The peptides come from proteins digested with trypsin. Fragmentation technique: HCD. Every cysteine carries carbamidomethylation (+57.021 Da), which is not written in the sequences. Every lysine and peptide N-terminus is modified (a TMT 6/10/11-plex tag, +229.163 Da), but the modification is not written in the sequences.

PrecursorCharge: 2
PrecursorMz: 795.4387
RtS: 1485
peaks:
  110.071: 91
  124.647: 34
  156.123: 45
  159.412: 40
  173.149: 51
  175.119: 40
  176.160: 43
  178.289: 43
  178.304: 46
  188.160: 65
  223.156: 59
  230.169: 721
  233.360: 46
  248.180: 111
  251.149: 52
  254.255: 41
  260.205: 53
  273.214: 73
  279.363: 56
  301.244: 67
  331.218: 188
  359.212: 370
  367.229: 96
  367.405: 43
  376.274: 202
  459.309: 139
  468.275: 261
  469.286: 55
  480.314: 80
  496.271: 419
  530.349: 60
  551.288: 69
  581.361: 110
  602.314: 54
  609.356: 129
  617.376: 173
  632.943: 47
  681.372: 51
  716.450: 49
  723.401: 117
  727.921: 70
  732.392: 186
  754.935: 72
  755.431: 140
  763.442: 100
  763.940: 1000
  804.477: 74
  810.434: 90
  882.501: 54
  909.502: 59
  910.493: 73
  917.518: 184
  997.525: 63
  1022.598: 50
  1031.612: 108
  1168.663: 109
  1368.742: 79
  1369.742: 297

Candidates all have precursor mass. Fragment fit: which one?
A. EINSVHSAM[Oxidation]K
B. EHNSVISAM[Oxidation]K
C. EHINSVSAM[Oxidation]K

C
Series b and y, matched ions: 5 for A, 5 for B and 8 for C.

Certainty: 99%
Explained peaks: 376.27 y1+ +K | 681.37 y4+ +SAM[Oxidation] | 359.21 b1+ +E | 496.27 b2+ +H | 609.36 b3+ +I | 723.40 b4+ +N | 810.43 b5+ +S | 909.50 b6+ +V | 530.35 y3-CH4SO+ | 716.45 y5-CH4SO+ | 331.22 a1+ | 468.28 a2+ | 581.36 a3+ | 763.44 prec-CH4SO++ | 110.07 immonium H | 230.17 tag ion